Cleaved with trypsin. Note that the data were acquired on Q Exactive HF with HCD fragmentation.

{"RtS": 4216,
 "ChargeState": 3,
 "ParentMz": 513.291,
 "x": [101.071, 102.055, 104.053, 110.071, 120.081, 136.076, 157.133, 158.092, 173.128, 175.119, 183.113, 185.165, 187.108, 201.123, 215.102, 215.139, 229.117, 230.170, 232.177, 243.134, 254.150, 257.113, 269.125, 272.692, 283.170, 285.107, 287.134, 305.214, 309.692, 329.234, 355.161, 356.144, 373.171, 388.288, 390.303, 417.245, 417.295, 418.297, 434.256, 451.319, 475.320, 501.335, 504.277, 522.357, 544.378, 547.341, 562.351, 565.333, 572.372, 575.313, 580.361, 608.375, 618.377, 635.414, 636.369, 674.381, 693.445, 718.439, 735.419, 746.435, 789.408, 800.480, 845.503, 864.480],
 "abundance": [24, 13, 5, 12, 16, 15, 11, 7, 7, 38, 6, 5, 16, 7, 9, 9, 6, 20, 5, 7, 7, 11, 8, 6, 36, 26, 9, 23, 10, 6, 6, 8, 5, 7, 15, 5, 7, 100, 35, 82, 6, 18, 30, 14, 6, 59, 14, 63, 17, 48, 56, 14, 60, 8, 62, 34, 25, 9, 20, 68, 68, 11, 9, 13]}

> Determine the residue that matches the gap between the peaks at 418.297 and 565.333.
The peaks are 147.036 apart, matching methionine (M) with oxidation with residue mass 147.035.

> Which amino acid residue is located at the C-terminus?
R, arginine.

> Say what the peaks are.
175.119 y1 +R; 417.245 y3 +LE; 504.277 y4 +S; 575.313 y5 +A; 674.381 y6 +V; 789.408 y7 +D; 418.297 b1 +[+304.2071]-I; 565.333 b2 +M[+15.9949]; 636.369 b3 +A; 864.480 b5 +ID; 158.092 y1-NH3; 287.134 y2-NH3; 501.335 b2-CH4SO; 572.372 b3-CH4SO; 800.480 b5-CH4SO; 390.303 a1; 608.375 a3; 373.171 DVAS internal; 102.055 imm. E; 104.053 imm. M; 305.214 cleaved tag

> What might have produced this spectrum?
[+304.2071]-IM[+15.9949]AIDVASLER
ID confidence: 99%
Other candidates: none